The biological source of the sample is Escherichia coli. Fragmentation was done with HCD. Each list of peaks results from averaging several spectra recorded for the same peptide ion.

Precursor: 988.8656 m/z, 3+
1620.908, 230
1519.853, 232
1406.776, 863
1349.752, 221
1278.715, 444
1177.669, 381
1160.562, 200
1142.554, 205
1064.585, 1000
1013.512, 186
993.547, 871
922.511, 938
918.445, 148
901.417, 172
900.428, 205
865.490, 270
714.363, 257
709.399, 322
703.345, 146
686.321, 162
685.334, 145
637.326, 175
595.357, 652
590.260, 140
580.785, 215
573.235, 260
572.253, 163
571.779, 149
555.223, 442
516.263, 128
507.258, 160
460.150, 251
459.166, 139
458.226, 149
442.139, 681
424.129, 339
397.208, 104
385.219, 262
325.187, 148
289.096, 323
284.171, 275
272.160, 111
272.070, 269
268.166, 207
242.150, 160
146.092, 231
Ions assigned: 284.171 -> y2, 385.219 -> y3, 595.357 -> y5, 709.399 -> y6, 865.490 -> y8, 922.511 -> y9, 993.547 -> y10, 1064.585 -> y11, 1177.669 -> y12, 1278.715 -> y13, 1349.752 -> y14, 1406.776 -> y15, 1519.853 -> y16, 1620.908 -> y17, 289.096 -> b2, 590.260 -> b5, 703.345 -> b6, 1160.562 -> b10, 272.070 -> b2-NH3, 459.166 -> b4-H2O, 460.150 -> b4-NH3, 572.253 -> b5-H2O, 573.235 -> b5-NH3, 685.334 -> b6-H2O, 686.321 -> b6-NH3, 900.428 -> b8-H2O, 1013.512 -> b9-H2O, 1142.554 -> b10-H2O, 242.150 -> int LGA, 272.160 -> int TLG, 325.187 -> int NPL, 458.226 -> int NTIE, 901.417 -> b8-H2O 13C
Plausible peptides:
- QC(cam)STLLNTIELATLGATLAAGGVNPLTHK	99%
Mods: carbamidomethylation on C2
Elemental formula: C128H218N36O42S
Backbone bonds with an ion: 18 of 28
Source protein: Glutaminase 1 (glsA1, P77454)
Residues: 195-223
Order not shown by the fragments: Q1-C2, S3-L5, N7-E10, L11-A12, G22-V23, P25-L26, H28-K29